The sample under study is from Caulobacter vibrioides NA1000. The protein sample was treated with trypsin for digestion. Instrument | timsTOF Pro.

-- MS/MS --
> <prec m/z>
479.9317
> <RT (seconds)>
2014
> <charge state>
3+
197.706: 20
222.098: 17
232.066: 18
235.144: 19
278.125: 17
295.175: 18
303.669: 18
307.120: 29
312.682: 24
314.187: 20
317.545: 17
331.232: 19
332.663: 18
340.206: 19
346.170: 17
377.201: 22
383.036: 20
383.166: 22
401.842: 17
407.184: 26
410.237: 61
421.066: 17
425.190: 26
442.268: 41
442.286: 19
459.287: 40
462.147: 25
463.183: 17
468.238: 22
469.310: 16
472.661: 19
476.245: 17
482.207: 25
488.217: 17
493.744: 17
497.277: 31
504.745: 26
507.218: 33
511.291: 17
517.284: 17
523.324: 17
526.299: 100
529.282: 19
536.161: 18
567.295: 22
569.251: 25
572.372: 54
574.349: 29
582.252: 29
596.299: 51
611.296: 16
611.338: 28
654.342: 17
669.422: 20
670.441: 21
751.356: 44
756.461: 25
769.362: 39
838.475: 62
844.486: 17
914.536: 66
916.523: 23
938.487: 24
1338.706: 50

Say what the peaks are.
y10^2 526.299
y9 914.536
int(PLQA) 410.237
y5 572.372
y12 1338.706
b7-H2O 751.356
y4-NH3 442.268
y4 459.287
b7 769.362
int(TWH) 425.190
y7 756.461
int(HASS) 383.166
y6 669.422
y3 331.232
b6-H2O^2 332.663
y10-H2O^2 517.284
int(PLQAI) 523.324

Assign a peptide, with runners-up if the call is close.
VTWHASSPLQAIK
Reliability: 99%

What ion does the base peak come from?
Identity of m/z 526.299: y10^2 - the last 10 residues (HASSPLQAIK), charge 2+.

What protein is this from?
Beta-glucosidase (CCNA_01832, A0A0H3C8A9), residues 445 to 457.